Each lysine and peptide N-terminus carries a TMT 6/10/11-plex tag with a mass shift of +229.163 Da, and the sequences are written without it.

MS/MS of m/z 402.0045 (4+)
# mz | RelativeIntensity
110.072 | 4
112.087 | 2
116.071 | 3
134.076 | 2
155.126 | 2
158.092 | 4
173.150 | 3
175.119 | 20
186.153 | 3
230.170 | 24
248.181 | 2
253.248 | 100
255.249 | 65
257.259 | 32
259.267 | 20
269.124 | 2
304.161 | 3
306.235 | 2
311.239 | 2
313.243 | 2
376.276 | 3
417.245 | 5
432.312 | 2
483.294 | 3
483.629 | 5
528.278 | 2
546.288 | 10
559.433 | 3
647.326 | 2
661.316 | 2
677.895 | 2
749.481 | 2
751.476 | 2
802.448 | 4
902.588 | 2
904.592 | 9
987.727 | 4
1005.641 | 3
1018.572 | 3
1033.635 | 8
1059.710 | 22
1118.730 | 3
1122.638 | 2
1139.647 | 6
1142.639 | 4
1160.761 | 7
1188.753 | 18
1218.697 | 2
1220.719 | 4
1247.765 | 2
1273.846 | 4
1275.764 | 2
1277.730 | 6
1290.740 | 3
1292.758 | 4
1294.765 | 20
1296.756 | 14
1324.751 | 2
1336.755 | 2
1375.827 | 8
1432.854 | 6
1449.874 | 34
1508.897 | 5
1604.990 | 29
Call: KKDEIER
Conf.: 0.99
Modified residues: only the fixed ones
Molecular formula: C62[13C]12H128N15[15N]3O20
Bond coverage: 6 of 6
Precursor neutral mass: 1603.989 Da
Peak labels: 112.087 (imm(R-NH3)), 158.092 (y1-NH3+), 175.119 (y1+), 230.170 (tag ion), 304.161 (y2+), 417.245 (y3+), 528.278 (y4-H2O+), 546.288 (y4+), 559.433 (a1+), 661.316 (y5+), 1018.572 (y6+), 1059.710 (b3+), 1160.761 (a4+), 1188.753 (b4+), 1604.990 (p+)

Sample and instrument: Sample: Lathyrus oleraceus subsp. oleraceus. Sample details: material: seed protein isolate. The digestion used trypsin. MS instrument: Q Exactive.